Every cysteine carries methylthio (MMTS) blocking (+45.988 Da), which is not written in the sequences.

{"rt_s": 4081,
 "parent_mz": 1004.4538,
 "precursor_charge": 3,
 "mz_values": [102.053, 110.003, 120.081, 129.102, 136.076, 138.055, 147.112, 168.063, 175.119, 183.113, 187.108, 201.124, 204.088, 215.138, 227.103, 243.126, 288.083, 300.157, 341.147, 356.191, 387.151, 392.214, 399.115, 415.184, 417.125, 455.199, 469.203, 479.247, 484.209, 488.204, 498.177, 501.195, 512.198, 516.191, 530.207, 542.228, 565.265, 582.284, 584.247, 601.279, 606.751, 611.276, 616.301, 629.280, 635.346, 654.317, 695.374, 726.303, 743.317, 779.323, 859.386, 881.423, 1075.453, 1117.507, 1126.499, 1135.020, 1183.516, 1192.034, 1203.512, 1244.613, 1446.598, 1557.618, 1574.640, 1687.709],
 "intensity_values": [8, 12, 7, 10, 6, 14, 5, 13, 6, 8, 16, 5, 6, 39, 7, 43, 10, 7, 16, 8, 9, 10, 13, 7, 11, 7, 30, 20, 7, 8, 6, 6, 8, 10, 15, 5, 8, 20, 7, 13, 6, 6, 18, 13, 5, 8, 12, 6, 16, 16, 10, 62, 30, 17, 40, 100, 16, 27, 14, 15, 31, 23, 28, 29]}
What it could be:
* LEGDDVNPENQIIQNEQSENEHSGSTK, 99%
Modified residues: none
Calculated monoisotopic mass: 3010.3388 Da
Mass error: +0.3 ppm
Explained intensity: 65%
Backbone bonds with an ion: 14 of 26
Residues the ladder does not order: L1-G3, P8-I13, N15-E16, S18-E19, N20-E21, G24-T26
Annotated peaks:
| m/z | ion |
|---|---|
| 1135.020 | y20++ |
| 1126.499 | y20-NH3++ |
| 215.138 | a2 |
| 1446.598 | y13 |
| 469.203 | internal PENQ |
| 1075.453 | y10 |
| 1574.640 | y14 |
| 1192.034 | y21++ |
| 1557.618 | y14-NH3 |
| 582.284 | internal PENQI |
| 479.247 | y5 |
| 616.301 | y6 |
| 1183.516 | y21-NH3++ |
| 779.323 | y14-NH3++ |
| 743.317 | b7 |
| 341.147 | internal NPE |
| 530.207 | b5 |
| 1203.512 | y11 |
| 629.280 | b6 |
| 601.279 | a6 |
| 695.374 | internal PENQII |
| 417.125 | internal EGDD |
| 129.102 | y1-H2O |
| 859.386 | y8 |
| 288.083 | internal GDD |
| 392.214 | y4 |
| 387.151 | internal GDDV |
| 102.053 | immonium E |
| 356.191 | internal NQI |
| 512.198 | b5-H2O |
| 227.103 | internal PE |
| 415.184 | b4 |
| 300.157 | b3 |
| 726.303 | b7-NH3 |
| 611.276 | b6-H2O |
| 147.112 | y1 |

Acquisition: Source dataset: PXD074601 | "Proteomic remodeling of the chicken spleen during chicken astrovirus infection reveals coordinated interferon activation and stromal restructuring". This one is from Gallus gallus. Experimental condition: strain: specific-pathogen-free White Leghorn; material: spleen; time: 4 days post-infection. Protein digestion was performed with trypsin. Note that the instrument was Q Exactive.